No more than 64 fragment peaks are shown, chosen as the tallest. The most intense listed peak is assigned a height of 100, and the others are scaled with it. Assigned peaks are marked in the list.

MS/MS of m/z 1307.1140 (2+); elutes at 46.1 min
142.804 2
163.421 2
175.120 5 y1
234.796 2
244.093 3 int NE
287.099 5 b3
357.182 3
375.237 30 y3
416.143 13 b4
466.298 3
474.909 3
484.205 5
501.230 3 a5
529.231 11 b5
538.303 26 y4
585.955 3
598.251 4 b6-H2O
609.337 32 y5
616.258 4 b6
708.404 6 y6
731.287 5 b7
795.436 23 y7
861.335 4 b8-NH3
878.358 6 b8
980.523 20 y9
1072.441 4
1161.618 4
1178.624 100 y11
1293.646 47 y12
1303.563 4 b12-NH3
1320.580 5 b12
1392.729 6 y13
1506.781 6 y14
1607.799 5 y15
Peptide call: N[Deamidated]GNELSDFQTNVDPTGQSVAYSIR, 95%; or NGN[Deamidated]ELSDFQTNVDPTGQSVAYSIR, 5%
Too few site-determining ions to place the modification firmly.
Molecular formula: C110H169N31O43 | Precursor mass error: +5.5 ppm | Species: Homo sapiens | Neutral mass: 2612.213 Da | Order not fixed by the main ion series: N1-N3, P14-T15, G16-Q17, S22-I23

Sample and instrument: Derived from Homo sapiens. Digested with trypsin. Fragmentation technique: HCD.